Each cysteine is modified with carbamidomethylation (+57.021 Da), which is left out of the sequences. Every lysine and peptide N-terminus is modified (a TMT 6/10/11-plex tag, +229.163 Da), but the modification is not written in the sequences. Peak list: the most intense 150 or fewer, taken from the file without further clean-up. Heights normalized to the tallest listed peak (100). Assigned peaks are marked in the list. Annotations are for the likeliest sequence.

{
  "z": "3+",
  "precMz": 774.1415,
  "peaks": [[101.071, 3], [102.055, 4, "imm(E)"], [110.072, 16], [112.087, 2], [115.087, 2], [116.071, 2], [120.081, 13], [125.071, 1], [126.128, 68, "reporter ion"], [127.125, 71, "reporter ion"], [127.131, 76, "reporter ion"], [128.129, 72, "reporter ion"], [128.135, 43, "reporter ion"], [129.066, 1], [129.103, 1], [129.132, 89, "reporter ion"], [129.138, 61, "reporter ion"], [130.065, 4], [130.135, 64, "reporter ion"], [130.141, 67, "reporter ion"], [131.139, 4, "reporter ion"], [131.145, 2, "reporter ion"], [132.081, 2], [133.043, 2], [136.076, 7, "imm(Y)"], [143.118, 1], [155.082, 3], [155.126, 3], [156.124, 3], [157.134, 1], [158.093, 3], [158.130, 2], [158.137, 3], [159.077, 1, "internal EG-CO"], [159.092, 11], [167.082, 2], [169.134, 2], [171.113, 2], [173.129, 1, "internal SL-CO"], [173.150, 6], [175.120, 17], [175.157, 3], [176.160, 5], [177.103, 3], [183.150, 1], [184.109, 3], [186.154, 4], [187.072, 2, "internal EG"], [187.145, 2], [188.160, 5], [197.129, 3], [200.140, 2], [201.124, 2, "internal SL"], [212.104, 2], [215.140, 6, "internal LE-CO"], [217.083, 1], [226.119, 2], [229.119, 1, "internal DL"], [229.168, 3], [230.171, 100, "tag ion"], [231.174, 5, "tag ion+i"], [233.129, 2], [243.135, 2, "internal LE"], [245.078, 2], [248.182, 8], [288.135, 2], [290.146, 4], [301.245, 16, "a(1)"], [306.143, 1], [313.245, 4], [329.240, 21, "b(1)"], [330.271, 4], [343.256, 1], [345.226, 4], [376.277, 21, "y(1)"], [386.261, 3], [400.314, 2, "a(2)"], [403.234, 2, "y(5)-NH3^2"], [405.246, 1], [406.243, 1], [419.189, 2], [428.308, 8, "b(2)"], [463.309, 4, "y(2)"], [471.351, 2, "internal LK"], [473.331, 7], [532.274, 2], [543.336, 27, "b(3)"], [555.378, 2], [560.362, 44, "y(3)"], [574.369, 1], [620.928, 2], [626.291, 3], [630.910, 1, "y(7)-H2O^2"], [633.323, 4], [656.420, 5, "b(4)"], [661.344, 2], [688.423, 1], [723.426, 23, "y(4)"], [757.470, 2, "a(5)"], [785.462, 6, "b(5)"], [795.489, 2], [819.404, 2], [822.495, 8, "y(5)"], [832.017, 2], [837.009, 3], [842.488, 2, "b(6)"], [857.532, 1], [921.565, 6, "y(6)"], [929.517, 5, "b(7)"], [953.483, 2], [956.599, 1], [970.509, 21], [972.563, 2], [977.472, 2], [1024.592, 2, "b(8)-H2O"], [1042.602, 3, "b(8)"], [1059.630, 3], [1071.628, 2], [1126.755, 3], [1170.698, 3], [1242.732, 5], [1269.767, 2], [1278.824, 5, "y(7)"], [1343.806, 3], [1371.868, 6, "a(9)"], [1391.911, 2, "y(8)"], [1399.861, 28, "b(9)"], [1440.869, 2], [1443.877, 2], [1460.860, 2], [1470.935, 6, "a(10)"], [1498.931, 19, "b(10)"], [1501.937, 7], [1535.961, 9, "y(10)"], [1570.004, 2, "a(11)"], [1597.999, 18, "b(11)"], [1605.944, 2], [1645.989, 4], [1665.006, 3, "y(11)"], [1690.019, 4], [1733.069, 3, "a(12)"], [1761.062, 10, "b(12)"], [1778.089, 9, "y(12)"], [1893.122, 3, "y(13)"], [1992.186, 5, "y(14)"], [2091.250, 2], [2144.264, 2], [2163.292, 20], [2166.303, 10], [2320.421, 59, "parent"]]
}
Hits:
1) VVDLEGSLKVVYPSK - 99%
PTMs: only the fixed ones
Theoretical neutral mass: 2319.4022 Da
Source protein: Leucine-rich repeat-containing protein 47 (LRRC47, Q8N1G4)
Residues the ladder does not order: none

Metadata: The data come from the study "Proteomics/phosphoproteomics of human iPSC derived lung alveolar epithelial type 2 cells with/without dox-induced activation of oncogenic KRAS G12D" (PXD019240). Sample species: Homo sapiens. Proteolysis: trypsin. The instrument used was Q Exactive HF-X. Where isotope peaks gave a fragment's charge, it was converted to its singly charged m/z.